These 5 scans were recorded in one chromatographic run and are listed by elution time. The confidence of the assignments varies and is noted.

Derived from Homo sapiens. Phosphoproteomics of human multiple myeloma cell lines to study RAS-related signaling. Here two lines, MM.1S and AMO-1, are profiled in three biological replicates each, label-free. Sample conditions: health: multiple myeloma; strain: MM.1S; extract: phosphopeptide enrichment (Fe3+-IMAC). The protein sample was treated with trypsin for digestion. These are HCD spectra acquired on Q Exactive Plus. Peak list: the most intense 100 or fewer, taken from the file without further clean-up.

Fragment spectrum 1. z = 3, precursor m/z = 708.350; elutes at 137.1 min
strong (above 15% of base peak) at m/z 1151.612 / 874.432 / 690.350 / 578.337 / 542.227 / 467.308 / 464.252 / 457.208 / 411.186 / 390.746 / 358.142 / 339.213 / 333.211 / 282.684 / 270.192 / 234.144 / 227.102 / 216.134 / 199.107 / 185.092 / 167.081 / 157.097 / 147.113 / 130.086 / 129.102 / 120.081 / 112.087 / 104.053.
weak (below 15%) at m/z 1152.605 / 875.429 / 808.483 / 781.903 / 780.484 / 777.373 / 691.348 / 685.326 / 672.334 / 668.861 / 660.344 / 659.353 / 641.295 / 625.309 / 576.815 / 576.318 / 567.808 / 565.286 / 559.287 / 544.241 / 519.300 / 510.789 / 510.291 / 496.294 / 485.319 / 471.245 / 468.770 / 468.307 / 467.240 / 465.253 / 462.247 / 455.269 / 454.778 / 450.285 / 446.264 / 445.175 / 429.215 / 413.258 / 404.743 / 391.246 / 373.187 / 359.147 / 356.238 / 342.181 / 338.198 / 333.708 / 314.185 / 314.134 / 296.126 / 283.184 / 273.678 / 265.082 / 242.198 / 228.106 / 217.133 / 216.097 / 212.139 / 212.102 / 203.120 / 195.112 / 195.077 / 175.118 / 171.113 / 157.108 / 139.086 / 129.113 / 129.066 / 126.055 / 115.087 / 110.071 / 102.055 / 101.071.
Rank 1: RLS[Phospho]KPPFQTNPSPEMVSK
Estimated probability: 99%
Not ruled out: none
Elemental formula: C90H148N25O30PS
Calculated mass: 2122.0282 Da
Fragment matches: 101.071: immonium Q | 102.055: immonium E | 104.053: immonium M | 112.087: immonium R-NH3 | 120.081: immonium F | 129.102: y1-H2O+ | 129.113: a1+ | 130.086: y1-NH3+ | 147.113: y1+ | 157.097: int PS-CO | 167.081: int PS-H2O | 185.092: int PS | 195.112: int PP | 199.107: int PE-CO | 212.102: int NP | 216.097: int TN | 216.134: y2-H2O+ | 227.102: int PE | 228.106: int PE M+1 | 234.144: y2+ | 242.198: a2+ | 270.192: b2+ | 282.684: b5-H3PO4++ | 283.184: b5-H3PO4++ M+1 | 314.134: int SPE | 333.211: y3+ | 339.213: b3-H3PO4+ | 342.181: int PPF | 358.142: int PEM | 359.147: int PEM M+1 | 373.187: int PFQ | 404.743: b7-H3PO4++ | 411.186: int PSPE | 445.175: int SPEM | 457.208: int PEMV | 464.252: y4+ | 465.253: y4+ M+1 | 467.308: b4-H3PO4+ | 468.307: b4-H3PO4+ M+1 | 468.770: b8-H3PO4++ | 519.300: b9-H3PO4++ | 542.227: int PSPEM | 544.241: int PEMVS | 565.286: b4+ | 576.318: b10-H3PO4++ | 576.815: b10-H3PO4++ M+1 | 625.309: b10++ | 641.295: int PSPEMV | 672.334: y6-H2O+ | 685.326: int PPFQTN | 690.350: y6+ | 691.348: y6+ M+1 | 777.373: y7+ | 808.483: b7-H3PO4+ | 874.432: y8+ | 875.429: y8+ M+1

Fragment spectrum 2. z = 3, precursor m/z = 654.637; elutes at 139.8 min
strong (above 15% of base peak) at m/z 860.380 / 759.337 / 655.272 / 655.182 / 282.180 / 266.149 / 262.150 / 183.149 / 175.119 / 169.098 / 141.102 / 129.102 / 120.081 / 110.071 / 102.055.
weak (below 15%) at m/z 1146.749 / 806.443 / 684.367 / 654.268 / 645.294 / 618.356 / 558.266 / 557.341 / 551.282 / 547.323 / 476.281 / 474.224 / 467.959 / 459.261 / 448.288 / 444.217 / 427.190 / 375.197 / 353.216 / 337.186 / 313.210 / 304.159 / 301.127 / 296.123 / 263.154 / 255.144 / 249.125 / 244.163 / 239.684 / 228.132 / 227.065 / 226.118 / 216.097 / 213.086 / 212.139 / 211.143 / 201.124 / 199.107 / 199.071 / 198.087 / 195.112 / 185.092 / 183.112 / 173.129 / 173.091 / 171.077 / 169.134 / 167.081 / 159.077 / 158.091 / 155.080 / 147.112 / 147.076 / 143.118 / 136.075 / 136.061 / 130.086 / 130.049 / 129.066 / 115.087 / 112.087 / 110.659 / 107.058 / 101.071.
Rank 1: APPAPLAASEVTNSNS[Phospho]AER
Estimated probability: 90%
Not ruled out: APPAPLAASEVTNS[Phospho]NSAER (5%)
Elemental formula: C78H129N24O33P
Calculated mass: 1960.8891 Da
Fragment matches for the first candidate: 102.055: immonium E | 112.087: immonium R-NH3 | 141.102: a2+ | 158.091: y1-NH3+ | 169.098: b2+ | 175.119: y1+ | 266.149: b3+ | 282.180: int APL | 304.159: y2+ | 337.186: b4+ | 353.216: int APLA | 375.197: y3+ | 444.217: y4-H3PO4+ | 547.323: b6+ | 558.266: y5-H3PO4+ | 618.356: b7+ | 645.294: y6-H3PO4+ | 759.337: y7-H3PO4+ | 860.380: y8-H3PO4+

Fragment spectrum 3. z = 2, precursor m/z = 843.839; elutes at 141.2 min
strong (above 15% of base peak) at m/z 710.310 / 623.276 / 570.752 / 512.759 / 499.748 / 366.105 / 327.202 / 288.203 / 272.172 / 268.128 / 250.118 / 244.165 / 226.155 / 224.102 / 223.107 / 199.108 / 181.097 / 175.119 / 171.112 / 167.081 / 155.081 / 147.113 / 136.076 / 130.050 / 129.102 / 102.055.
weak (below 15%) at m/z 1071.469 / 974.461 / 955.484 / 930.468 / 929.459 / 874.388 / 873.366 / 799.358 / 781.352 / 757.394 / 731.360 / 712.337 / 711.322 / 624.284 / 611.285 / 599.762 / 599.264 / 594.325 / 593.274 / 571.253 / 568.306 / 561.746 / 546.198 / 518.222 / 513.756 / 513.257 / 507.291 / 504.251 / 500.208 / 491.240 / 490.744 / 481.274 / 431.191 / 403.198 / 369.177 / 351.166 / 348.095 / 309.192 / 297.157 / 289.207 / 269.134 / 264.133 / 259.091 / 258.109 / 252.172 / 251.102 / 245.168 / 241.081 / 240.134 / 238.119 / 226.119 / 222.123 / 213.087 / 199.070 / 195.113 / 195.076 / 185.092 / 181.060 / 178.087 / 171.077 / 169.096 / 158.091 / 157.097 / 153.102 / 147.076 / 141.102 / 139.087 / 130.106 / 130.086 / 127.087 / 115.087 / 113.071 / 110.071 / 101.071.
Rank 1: YSPTS[Phospho]PTYSPTT[Phospho]PK
Estimated probability: 80%
Not ruled out: YSPT[Phospho]SPTYSPTT[Phospho]PK (10%); YSPTS[Phospho]PTYSPT[Phospho]TPK (5%)
Fragment matches for the first candidate: 129.102: y1-H2O+ | 130.086: y1-NH3+ | 130.106: y1-H2O+ M+1 | 136.076: immonium Y | 147.113: y1+ | 223.107: a2+ | 226.155: y2-H2O+ | 244.165: y2+ | 245.168: y2+ M+1 | 251.102: b2+ | 327.202: y3-H3PO4+ | 348.095: int PTS[Phospho]-H2O | 366.105: int PTS[Phospho] | 431.191: b4-H2O+ | 518.222: b5-H3PO4+ | 570.752: y10-H3PO4++ | 571.253: y10-H3PO4++ M+1 | 623.276: y5+ | 624.284: y5+ M+1 | 710.310: y6+ | 873.366: y7+ | 1071.469: y9+

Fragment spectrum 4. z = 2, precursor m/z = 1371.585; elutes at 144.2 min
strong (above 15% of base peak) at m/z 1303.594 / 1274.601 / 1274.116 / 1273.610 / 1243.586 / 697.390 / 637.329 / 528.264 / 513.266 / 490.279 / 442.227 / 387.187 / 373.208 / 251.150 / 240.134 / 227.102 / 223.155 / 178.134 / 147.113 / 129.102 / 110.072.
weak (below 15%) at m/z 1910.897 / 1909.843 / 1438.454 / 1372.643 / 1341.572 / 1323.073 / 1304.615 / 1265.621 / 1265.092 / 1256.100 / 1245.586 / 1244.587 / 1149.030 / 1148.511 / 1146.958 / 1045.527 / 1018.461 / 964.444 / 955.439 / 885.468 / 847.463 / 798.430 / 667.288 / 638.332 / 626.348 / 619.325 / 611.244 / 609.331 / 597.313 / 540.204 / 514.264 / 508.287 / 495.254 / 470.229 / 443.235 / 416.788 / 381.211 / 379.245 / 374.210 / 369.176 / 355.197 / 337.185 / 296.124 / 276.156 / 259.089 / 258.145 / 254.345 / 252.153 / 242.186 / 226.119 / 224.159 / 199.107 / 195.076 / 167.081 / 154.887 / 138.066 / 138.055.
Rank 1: HIKEEPLS[Phospho]EEEPC[Carbamidomethyl]TSTAIAS[Phospho]PEK
Estimated probability: 99%
Not ruled out: none
Elemental formula: C109H178N28O48P2S
Calculated mass: 2741.1544 Da
Fragment matches: 110.072: immonium H | 129.102: y1-H2O+ | 147.113: y1+ | 199.107: int EP-CO | 223.155: a2+ | 224.159: a2+ M+1 | 227.102: int EP | 242.186: int IK | 251.150: b2+ | 252.153: b2+ M+1 | 258.145: y2-H2O+ | 276.156: y2+ | 355.197: y3-H2O+ | 369.176: int KEE-H2O | 373.208: y3+ | 374.210: y3+ M+1 | 379.245: b3+ | 387.187: int KEE | 442.227: y4-H3PO4+ | 490.279: b4-H2O+ | 508.287: b4+ | 513.266: y5-H3PO4+ | 540.204: y4+ | 609.331: a5+ | 611.244: y5+ | 619.325: b5-H2O+ | 626.348: y6-H3PO4+ | 637.329: b5+ | 638.332: b5+ M+1 | 697.390: y7-H3PO4+ | 798.430: y8-H3PO4+ | 847.463: b7+ | 885.468: y9-H3PO4+ | 1045.527: b9-H3PO4+ | 1243.586: y12-H3PO4+ | 1244.587: y12-H3PO4+ M+1 | 1245.586: y12-H3PO4+ M+2 | 1341.572: y12+

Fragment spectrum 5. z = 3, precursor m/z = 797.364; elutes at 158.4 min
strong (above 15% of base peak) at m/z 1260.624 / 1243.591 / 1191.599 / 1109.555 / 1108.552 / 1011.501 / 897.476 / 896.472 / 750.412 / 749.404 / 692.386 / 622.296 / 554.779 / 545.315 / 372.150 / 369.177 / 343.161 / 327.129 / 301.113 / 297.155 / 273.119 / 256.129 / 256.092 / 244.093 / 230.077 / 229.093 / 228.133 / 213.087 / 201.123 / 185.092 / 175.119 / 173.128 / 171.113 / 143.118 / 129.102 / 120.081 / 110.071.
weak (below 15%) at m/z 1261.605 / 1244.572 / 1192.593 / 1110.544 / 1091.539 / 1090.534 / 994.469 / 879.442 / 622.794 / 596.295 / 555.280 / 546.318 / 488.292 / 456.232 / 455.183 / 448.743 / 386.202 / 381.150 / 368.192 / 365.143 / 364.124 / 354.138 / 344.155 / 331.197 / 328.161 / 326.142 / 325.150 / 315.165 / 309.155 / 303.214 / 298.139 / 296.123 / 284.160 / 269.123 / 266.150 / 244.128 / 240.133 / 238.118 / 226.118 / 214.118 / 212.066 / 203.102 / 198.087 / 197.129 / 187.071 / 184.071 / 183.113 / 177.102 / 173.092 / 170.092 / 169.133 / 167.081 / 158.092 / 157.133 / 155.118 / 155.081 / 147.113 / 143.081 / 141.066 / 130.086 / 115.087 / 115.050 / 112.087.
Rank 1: IGGDAATTVNNST[Phospho]PDFGFGGQKR
Estimated probability: 90%
Not ruled out: IGGDAATTVNNS[Phospho]TPDFGFGGQKR (5%)
Elemental formula: C98H153N30O38P
Calculated mass: 2389.0700 Da
Fragment matches for the first candidate: 112.087: immonium R-NH3 | 115.050: int GG | 115.087: int AA-CO | 120.081: immonium F | 143.081: int AA | 143.118: a2+ | 155.081: int AT-H2O | 158.092: y1-NH3+ | 171.113: b2+ | 173.092: int AT | 173.128: int TV-CO | 175.119: y1+ | 183.113: int TV-H2O | 185.092: int PD-CO | 187.071: int DA | 201.123: int TV | 203.102: int TT | 213.087: int PD | 214.118: int VN | 226.118: int AAT-H2O | 228.133: b3+ | 229.093: int NN | 230.077: int GGD | 244.093: int GDA | 244.128: int AAT | 301.113: int GGDA | 303.214: y2+ | 315.165: a4+ | 325.150: b4-H2O+ | 328.161: int VNN | 343.161: b4+ | 448.743: y8++ | 488.292: y4+ | 545.315: y5+ | 546.318: y5+ M+1 | 554.779: y10++ | 555.280: y10++ M+1 | 596.295: y11-H3PO4++ | 692.386: y6+ | 749.404: y7+ | 750.412: y7+ M+1 | 879.442: y8-NH3+ | 896.472: y8+ | 897.476: y8+ M+1 | 994.469: y9-NH3+ | 1011.501: y9+ | 1090.534: y10-H2O+ | 1108.552: y10+ | 1109.555: y10+ M+1 | 1191.599: y11-H3PO4+ | 1192.593: y11-H3PO4+ M+1